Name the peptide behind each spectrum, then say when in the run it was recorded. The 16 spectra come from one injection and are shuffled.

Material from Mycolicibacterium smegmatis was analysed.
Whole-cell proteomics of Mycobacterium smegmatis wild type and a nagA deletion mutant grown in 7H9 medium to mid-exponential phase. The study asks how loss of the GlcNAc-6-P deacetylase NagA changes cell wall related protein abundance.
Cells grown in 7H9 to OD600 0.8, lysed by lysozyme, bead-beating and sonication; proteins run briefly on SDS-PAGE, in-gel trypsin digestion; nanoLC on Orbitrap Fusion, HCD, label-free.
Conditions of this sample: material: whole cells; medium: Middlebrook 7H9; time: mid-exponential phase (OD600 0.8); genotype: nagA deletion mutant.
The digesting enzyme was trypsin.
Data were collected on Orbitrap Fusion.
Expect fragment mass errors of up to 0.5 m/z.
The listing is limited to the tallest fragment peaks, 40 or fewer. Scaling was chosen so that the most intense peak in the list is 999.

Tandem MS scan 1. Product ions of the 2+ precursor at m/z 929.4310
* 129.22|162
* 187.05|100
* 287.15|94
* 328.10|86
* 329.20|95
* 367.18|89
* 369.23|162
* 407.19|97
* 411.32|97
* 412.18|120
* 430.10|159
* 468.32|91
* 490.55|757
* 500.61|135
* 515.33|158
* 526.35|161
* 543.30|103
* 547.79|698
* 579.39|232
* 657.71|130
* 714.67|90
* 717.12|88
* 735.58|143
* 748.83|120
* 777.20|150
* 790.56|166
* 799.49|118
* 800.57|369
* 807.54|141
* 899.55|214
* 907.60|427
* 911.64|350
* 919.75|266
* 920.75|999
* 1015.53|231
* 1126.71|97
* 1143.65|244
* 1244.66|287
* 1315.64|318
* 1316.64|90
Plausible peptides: {"GADGEIATQFC[+57.0215]EPIGHR": "confident"}
Peak assignments:
y3: 369.23
y5: 579.39
y8: 1015.53
y9: 1143.65
y10: 1244.66
y11: 1315.64
b2: 129.22
b5: 430.10
b6: 543.30
b5-18: 412.18
a6: 515.33
p-18^2: 920.75
y11+i: 1316.64
Retention time: 49.3 min

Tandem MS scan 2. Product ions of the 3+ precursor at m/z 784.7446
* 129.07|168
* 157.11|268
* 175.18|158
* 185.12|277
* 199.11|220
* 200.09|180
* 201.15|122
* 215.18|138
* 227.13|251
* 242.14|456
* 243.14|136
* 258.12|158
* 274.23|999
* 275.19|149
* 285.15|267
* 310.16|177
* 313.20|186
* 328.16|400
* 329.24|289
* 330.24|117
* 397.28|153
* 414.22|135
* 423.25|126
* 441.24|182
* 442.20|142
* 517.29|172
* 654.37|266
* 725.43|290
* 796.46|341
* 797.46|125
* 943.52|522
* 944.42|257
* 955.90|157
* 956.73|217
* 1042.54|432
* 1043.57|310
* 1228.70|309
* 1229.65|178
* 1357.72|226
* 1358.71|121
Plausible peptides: {"LAGAEPETLLESVVFAAHAGDVR": "confident"}
Peak assignments:
y1: 175.18
y2: 274.23
y5: 517.29
y6: 654.37
y6^2: 328.16
y7: 725.43
y8: 796.46
y9: 943.52
y10: 1042.54
y12: 1228.70
y13: 1357.72
y18^2: 955.90
b2: 185.12
b3: 242.14
b4: 313.20
y8+i: 797.46
y9+i: 944.42
y10+i: 1043.57
y12+i: 1229.65
y13+i: 1358.71
Retention time: 103.7 min

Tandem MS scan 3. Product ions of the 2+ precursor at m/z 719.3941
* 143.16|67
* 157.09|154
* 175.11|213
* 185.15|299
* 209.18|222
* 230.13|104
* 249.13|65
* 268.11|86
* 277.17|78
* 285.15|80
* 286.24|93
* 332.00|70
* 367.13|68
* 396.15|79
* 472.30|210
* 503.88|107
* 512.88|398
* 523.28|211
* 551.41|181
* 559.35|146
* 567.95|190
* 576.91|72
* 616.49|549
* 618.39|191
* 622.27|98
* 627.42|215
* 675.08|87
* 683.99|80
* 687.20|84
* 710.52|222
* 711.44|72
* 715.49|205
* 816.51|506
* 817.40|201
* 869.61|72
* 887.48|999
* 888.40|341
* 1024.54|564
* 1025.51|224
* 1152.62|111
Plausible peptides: {"ALTQHATVGSPVTR": "confident"}
Peak assignments:
y1: 175.11
y4: 472.30
y5: 559.35
y6: 616.49
y7: 715.49
y8: 816.51
y9: 887.48
y10: 1024.54
y10^2: 512.88
y11: 1152.62
y11^2: 576.91
y12^2: 627.42
y13^2: 683.99
b2: 185.15
b3: 286.24
b5: 551.41
b6: 622.27
y9-18: 869.61
y10-18^2: 503.88
y11-18^2: 567.95
y12-18^2: 618.39
y13-18^2: 675.08
b3-18: 268.11
b4-18: 396.15
a5: 523.28
y1-18 or a2: 157.09
p-18^2: 710.52
y8+i: 817.40
y9+i: 888.40
y10+i: 1025.51
Retention time: 25.4 min

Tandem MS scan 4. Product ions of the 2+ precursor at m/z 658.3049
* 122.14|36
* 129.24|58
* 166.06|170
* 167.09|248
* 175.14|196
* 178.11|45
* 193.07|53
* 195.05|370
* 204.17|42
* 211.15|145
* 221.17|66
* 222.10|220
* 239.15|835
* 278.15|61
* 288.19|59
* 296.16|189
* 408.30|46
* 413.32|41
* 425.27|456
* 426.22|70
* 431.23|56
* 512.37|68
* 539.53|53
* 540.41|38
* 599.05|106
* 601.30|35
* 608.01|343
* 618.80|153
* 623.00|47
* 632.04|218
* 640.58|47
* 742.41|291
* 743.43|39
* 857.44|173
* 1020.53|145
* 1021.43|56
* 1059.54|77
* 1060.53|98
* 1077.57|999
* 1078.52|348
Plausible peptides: {"THGYDTTDHLR": "confident"}
Peak assignments:
y1: 175.14
y2: 288.19
y3: 425.27
y6: 742.41
y7: 857.44
y8: 1020.53
y9: 1077.57
y9^2: 539.53
y10^2: 608.01
b2: 239.15
b3: 296.16
y3-17: 408.30
y9-18: 1059.54
y9-17: 1060.53
y10-18^2: 599.05
b2-18: 221.17
b2-17: 222.10
b3-18: 278.15
a2: 211.15
a4: 431.23
y3+i: 426.22
y6+i: 743.43
y8+i: 1021.43
y9+i: 1078.52
Retention time: 20.6 min

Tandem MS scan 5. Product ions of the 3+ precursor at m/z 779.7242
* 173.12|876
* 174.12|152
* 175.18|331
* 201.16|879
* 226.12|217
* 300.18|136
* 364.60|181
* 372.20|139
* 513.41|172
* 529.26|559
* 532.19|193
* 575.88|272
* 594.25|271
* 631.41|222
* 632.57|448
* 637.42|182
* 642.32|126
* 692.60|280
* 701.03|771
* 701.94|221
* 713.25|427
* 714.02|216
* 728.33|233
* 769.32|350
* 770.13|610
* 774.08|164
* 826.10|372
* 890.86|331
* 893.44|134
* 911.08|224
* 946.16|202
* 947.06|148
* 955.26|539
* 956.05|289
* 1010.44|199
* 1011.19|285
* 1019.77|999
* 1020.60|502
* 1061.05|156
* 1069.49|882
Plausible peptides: {"SLVEEELHHLSGYDNSRPVR": "confident"}
Peak assignments:
y1: 175.18
y6: 728.33
y10^2: 575.88
y11^2: 632.57
y12^2: 701.03
y13^2: 769.32
y13^3: 513.41
y14^2: 826.10
y15^2: 890.86
y16^2: 955.26
y17^2: 1019.77
y18^2: 1069.49
y18^3: 713.25
b2: 201.16
b3: 300.18
y16-18^2: 946.16
a2: 173.12
b10^2 or y15^3: 594.25
p-18^3: 774.08
Retention time: 54.2 min

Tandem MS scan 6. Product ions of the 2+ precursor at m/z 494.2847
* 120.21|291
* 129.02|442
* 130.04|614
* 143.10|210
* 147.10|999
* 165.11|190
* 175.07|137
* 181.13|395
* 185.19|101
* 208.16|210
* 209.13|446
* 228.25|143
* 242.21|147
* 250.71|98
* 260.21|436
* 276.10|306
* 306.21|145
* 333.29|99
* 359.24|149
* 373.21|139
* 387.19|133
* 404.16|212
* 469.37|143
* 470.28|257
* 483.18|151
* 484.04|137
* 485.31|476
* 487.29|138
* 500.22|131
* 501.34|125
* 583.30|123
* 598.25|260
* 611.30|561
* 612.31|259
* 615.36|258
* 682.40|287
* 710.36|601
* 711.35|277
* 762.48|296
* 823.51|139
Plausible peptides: {"QPFQQVIK": "confident"}
Peak assignments:
y1: 147.10
y2: 260.21
y3: 359.24
y4: 487.29
y5: 615.36
y6: 762.48
b3: 373.21
y1-18: 129.02
y1-17: 130.04
y2-18: 242.21
y4-17: 470.28
b2-18: 208.16
b2-17: 209.13
b4-18: 483.18
b5-18: 611.30
b6-18: 710.36
b7-18: 823.51
p-18^2: 485.31
Imm-F: 120.21
Retention time: 36.9 min

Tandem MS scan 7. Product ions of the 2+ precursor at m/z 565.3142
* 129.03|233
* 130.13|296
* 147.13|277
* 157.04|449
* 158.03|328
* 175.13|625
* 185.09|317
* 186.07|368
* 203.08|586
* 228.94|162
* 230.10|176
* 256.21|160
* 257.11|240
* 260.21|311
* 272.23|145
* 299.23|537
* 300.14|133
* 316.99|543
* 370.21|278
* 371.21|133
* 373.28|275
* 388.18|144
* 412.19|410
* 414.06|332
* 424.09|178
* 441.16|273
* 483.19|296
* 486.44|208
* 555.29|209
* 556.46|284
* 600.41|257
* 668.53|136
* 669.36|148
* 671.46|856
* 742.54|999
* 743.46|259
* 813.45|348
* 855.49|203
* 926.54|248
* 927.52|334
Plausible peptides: {"SDNAAANLLLK": "confident"}
Peak assignments:
y1: 147.13
y2: 260.21
y3: 373.28
y4: 486.44
y5: 600.41
y6: 671.46
y7: 742.54
y8: 813.45
y9: 927.52
b2: 203.08
b3: 316.99
b4: 388.18
y1-18: 129.03
y1-17: 130.13
b2-18: 185.09
b4-18: 370.21
b5-18: 441.16
a2: 175.13
p-18^2: 556.46
y7+i: 743.46
Retention time: 52.5 min

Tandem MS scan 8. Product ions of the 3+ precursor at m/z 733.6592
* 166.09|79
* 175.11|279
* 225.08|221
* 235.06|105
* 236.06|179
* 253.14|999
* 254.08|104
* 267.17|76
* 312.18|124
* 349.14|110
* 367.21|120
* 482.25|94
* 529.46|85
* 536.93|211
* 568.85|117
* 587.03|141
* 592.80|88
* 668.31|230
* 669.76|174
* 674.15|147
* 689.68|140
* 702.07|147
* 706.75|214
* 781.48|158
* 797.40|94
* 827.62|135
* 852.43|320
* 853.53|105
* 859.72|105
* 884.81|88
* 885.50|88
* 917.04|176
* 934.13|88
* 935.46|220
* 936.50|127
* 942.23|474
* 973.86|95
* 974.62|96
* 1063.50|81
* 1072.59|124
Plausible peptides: {"DHNDTVDHEHM[+15.9949]ALNEIHR": "confident"}
Peak assignments:
y1: 175.11
y2: 312.18
y5: 668.31
y6: 781.48
y7: 852.43
y9^2: 568.85
y11^2: 702.07
y14^2: 859.72
y15^2: 917.04
y16^2: 973.86
b2: 253.14
b3: 367.21
b4: 482.25
b7: 797.40
b9: 1063.50
b11^2: 674.15
b2-18: 235.06
b3-18: 349.14
b16-18^2: 935.46
a2: 225.08
y7+i: 853.53
Retention time: 24.3 min

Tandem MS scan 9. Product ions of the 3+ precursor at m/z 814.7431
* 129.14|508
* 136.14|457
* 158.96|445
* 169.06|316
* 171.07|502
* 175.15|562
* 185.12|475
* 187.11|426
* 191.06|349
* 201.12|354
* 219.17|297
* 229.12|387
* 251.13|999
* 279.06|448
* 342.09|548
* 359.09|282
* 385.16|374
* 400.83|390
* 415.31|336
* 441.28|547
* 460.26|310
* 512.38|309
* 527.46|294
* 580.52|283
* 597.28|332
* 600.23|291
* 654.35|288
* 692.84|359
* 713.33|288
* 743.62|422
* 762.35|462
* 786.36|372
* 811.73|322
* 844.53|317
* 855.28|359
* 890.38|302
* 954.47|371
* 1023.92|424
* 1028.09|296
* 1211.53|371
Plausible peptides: {"DYTPEDVVALQGTVVEEHTLAR": "confident"}
Peak assignments:
y1: 175.15
y3: 359.09
y4: 460.26
y5: 597.28
y7: 855.28
y8: 954.47
y9^2: 527.46
y11: 1211.53
y14^2: 762.35
y15^2: 811.73
b2: 279.06
a2: 251.13
Imm-Y: 136.14
Retention time: 89.4 min

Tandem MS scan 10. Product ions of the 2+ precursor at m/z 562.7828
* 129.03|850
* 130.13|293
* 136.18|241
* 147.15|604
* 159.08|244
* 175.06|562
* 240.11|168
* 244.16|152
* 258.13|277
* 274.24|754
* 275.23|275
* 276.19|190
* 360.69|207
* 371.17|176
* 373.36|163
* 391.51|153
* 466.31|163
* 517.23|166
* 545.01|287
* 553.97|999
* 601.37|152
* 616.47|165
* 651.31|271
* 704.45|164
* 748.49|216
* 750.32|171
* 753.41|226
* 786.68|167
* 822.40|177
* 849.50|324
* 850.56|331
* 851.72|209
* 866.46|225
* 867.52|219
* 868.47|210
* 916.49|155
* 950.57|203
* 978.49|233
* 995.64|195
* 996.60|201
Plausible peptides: {"SRYDEVVEK": "confident"}
Peak assignments:
y1: 147.15
b2: 244.16
b5: 651.31
b6: 750.32
b7: 849.50
b8: 978.49
y1-18: 129.03
y2-18: 258.13
p-18^2: 553.97
Imm-Y: 136.18
Retention time: 22.7 min

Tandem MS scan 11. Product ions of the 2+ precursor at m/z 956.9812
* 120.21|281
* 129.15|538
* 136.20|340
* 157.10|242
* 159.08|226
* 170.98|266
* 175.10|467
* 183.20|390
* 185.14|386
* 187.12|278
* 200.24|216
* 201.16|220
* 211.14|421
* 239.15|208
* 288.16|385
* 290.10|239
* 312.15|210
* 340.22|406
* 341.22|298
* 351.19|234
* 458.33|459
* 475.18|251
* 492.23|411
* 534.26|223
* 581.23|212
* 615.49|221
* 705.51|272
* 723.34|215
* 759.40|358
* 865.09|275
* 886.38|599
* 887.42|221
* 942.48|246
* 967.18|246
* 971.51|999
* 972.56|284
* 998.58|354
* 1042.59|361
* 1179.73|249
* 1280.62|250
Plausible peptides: {"LFTGDVTHAPDWDAVLR": "confident"}
Peak assignments:
y1: 175.10
y2: 288.16
y4: 458.33
y6: 759.40
y8: 971.51
y9: 1042.59
y10: 1179.73
y11: 1280.62
b5: 534.26
b9: 942.48
y1-18: 157.10
Imm-F: 120.21
Imm-W: 159.08
y8+i: 972.56
Retention time: 84.0 min

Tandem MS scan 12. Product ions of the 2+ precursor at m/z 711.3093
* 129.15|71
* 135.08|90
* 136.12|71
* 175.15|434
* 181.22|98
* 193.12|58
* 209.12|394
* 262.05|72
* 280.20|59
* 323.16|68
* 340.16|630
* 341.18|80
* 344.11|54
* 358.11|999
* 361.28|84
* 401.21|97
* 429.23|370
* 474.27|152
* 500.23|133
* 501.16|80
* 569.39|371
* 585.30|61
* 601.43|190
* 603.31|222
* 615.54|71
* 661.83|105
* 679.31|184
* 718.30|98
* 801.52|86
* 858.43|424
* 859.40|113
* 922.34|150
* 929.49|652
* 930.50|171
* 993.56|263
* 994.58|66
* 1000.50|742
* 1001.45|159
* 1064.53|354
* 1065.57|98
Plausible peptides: {"GYHAAGM[+15.9949]DEIADR": "confident"}
Peak assignments:
y1: 175.15
y3: 361.28
y4: 474.27
y5: 603.31
y6: 718.30
y8: 922.34
y9: 993.56
y10: 1064.53
y11^2: 601.43
b3: 358.11
b4: 429.23
b5: 500.23
y3-17: 344.11
y5-18: 585.30
b3-18: 340.16
a2: 193.12
a4: 401.21
Imm-Y: 136.12
y9+i: 994.58
y10+i: 1065.57
Retention time: 22.8 min

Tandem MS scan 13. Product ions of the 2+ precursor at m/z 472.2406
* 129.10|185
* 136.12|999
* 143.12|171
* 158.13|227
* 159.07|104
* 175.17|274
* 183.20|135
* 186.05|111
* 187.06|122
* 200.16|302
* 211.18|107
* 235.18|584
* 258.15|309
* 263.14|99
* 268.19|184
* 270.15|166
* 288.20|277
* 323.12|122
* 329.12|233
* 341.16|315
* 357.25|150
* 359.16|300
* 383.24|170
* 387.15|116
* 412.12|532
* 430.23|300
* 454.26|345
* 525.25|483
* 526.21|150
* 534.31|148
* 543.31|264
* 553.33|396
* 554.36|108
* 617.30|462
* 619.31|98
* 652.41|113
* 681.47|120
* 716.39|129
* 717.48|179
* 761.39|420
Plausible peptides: {"YVM[+15.9949]M[+15.9949]VLR": "confident"}
Peak assignments:
y1: 175.17
y2: 288.20
y3: 387.15
y4: 534.31
y5: 681.47
y5^2: 341.16
b2: 263.14
y1-17: 158.13
y2-18: 270.15
a2: 235.18
Retention time: 29.2 min

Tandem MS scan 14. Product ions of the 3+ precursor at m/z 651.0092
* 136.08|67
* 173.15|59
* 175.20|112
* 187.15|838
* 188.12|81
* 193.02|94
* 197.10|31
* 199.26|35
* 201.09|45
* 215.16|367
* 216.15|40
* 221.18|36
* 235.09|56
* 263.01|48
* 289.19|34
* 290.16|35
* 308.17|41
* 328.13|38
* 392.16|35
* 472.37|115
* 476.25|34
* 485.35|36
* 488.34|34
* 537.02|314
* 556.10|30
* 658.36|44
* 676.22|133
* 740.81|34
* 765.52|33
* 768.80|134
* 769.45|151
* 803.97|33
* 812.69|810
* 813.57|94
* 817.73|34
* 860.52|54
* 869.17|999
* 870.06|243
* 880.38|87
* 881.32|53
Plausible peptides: {"TLLSGEYDEREAVVTIR": "confident"}
Peak assignments:
y1: 175.20
y4: 488.34
y6: 658.36
y9^2: 537.02
y11^2: 676.22
y13^2: 768.80
y14^2: 812.69
y15^2: 869.17
b2: 215.16
b3: 328.13
b2-18: 197.10
a2: 187.15
b5 or y8^2: 472.37
b16-18^2 or b16-17^2: 880.38
Imm-Y: 136.08
Retention time: 61.0 min

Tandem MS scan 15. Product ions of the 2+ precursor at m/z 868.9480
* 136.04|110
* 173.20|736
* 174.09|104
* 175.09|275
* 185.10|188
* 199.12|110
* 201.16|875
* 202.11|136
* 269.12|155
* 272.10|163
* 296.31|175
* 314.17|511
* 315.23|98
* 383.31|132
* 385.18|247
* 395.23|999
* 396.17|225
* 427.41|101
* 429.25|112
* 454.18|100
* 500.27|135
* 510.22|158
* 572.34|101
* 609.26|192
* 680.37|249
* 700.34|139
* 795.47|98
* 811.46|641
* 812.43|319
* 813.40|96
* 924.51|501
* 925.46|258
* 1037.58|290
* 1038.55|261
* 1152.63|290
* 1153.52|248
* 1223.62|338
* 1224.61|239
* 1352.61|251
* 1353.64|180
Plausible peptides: {"SLLAEADLIMAVDGYR": "confident"}
Peak assignments:
y1: 175.09
y3: 395.23
y4: 510.22
y5: 609.26
y6: 680.37
y7: 811.46
y8: 924.51
y9: 1037.58
y10: 1152.63
y11: 1223.62
y12: 1352.61
b2: 201.16
b3: 314.17
b4: 385.18
b7: 700.34
b3-18: 296.31
b8-18: 795.47
a2: 173.20
Imm-Y: 136.04
y3+i: 396.17
y7+i: 812.43
y8+i: 925.46
y10+i: 1153.52
y11+i: 1224.61
y12+i: 1353.64
Retention time: 105.7 min

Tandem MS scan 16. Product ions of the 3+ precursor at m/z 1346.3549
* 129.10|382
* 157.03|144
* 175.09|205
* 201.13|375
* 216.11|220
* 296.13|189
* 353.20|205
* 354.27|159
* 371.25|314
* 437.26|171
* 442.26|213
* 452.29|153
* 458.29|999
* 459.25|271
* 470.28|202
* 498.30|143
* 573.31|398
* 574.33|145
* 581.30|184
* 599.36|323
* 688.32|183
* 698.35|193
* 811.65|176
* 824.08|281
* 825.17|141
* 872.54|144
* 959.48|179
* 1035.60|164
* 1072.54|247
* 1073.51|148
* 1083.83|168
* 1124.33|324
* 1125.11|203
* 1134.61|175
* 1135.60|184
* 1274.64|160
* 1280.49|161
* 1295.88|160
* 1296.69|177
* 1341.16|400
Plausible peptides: {"EALGVEVLSHVISIGASKPYDGPAPQFSDLSAIDDSPVR": "confident"}
Peak assignments:
y1: 175.09
y4: 458.29
y5: 573.31
y6: 688.32
y8: 872.54
y9: 959.48
y10: 1072.54
y12: 1274.64
y15^2: 824.08
y21^2: 1124.33
y25^2: 1295.88
b2: 201.13
b5: 470.28
b6: 599.36
b7: 698.35
b10: 1035.60
b11: 1134.61
b21^2: 1083.83
y1-18: 157.03
b3-18: 296.13
b5-18: 452.29
b6-18: 581.30
a5: 442.26
b4-18 or y3-18: 353.20
y3 or b4: 371.25
y4+i: 459.25
y5+i: 574.33
y10+i: 1073.51
Retention time: 104.4 min